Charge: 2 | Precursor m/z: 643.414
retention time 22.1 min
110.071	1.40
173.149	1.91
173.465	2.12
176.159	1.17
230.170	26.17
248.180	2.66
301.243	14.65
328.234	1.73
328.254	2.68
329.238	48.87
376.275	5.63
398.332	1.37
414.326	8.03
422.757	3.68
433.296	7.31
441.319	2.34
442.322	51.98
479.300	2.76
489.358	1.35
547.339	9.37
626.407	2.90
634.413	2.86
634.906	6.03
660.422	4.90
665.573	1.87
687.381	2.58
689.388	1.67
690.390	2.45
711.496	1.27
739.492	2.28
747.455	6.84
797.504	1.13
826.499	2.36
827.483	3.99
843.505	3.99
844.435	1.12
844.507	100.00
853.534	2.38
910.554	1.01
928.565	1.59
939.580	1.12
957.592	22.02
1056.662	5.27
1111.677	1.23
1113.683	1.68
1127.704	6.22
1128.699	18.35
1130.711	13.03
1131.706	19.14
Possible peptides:
1. [TMT6plex]-VIPSLNGK[TMT6plex], 99%
Chemical formula: C53[13C]8H106N12[15N]2O15
Calculated mass: 1284.8171 Da
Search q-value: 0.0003
Neutral mass: 1284.813 Da
Residues the ladder does not order: none
Fragment annotation: 230.170 cleaved tag, 301.243 a1, 329.238 b1, 376.275 y1, 414.326 a2, 422.757 y6^2, 433.296 y2, 442.322 b2, 479.300 y7^2, 547.339 y3, 626.407 b4, 634.413 parent-18^2, 634.906 parent-17^2, 660.422 y4, 711.496 a5, 739.492 b5, 747.455 y5, 826.499 y6-18, 827.483 y6-17, 844.507 y6, 853.534 b6, 910.554 b7, 939.580 y7-18, 957.592 y7

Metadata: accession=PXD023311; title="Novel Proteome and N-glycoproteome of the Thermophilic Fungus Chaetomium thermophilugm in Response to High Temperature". Sample from Thermochaetoides thermophila. Sample conditions: strain: CGMCC 3.17990; material: mycelium; medium: CCM medium; time: 3 days growth; temperature: 30, 50 and 55 °C mixed in one TMT set; fraction: 8. The sample was digested using trypsin. The mass spectrometer used was Q Exactive Plus, with HCD as the fragmentation method.